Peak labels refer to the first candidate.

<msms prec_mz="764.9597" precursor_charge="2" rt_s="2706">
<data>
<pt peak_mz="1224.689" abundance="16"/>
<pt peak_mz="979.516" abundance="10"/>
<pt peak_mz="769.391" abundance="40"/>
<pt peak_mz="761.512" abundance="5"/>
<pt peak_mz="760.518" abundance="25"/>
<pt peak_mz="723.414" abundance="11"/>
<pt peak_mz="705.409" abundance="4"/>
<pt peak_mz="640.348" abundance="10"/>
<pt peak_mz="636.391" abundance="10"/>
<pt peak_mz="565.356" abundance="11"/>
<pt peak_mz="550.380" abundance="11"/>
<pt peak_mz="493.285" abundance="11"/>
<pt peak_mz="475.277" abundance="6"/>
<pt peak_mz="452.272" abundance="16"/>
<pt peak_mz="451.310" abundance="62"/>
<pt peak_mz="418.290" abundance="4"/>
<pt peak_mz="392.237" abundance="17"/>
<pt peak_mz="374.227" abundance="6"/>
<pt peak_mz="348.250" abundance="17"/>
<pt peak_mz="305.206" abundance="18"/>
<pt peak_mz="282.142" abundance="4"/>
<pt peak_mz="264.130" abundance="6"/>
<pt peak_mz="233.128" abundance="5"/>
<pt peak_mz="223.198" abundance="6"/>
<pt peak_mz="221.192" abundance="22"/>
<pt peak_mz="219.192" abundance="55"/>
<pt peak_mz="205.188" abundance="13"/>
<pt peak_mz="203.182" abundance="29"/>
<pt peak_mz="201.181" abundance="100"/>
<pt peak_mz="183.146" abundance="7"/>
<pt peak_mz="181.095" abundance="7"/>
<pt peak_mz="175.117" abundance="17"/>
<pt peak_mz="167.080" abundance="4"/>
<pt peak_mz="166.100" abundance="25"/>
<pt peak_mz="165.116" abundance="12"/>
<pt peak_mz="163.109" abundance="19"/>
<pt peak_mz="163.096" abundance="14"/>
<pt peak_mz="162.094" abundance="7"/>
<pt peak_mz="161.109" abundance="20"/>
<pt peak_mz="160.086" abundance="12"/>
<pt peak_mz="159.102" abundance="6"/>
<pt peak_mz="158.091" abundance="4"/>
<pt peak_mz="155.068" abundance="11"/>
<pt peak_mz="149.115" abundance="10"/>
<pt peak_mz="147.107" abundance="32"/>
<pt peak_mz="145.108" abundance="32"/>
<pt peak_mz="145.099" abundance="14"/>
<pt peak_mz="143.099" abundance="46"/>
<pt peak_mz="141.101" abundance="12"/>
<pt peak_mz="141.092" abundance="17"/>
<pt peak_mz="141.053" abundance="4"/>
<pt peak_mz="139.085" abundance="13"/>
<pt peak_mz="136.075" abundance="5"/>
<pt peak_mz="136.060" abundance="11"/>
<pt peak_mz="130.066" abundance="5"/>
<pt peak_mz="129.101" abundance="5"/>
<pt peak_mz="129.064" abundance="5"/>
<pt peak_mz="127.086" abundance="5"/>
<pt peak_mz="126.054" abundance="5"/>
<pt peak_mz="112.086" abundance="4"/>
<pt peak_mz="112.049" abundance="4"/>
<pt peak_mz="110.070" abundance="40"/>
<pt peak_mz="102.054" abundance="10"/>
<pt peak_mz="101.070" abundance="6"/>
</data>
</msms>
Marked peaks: 102.054 (imm. E), 305.206 (intact tag), 392.237 (b1), 451.310 (y1), 475.277 (b2-H2O), 493.285 (b2), 550.380 (y2), 640.348 (b3), 760.518 (y4), 769.391 (b4), 979.516 (b6)
Assignment: (itraq8)-STFEPLVK(itraq8)
Posterior probability: 99%
Mods: an iTRAQ 8-plex tag on the N-terminus and an iTRAQ 8-plex tag on K8; Monoisotopic mass: 1527.9122 Da; Mass error: -4.8 ppm; Matched intensity: 22%; Bond coverage: 6 of 7; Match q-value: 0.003; Taxon: Drosophila melanogaster; Residues whose order the peaks leave open: P5-L6

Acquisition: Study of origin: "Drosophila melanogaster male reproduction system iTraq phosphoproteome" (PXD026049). The biological source of the sample is Drosophila melanogaster. The study asks how Wolbachia (wMel) infection changes the phosphoproteome of the male reproductive system of Drosophila melanogaster, in relation to spermatogenesis. Male reproductive systems from Wolbachia-infected flies and uninfected (Wolbachia-free) flies were compared in three biological replicates each using iTRAQ labelling and phosphopeptide enrichment. Sample conditions: material: male reproductive system (testis, accessory gland, ejaculatory duct, ejaculatory bulb); extract: TiO2 phosphopeptide enrichment; mixed conditions: Wolbachia wMel-infected and uninfected males, 3 replicates each. Proteolysis: trypsin. Spectra were recorded on Q Exactive HF using HCD fragmentation.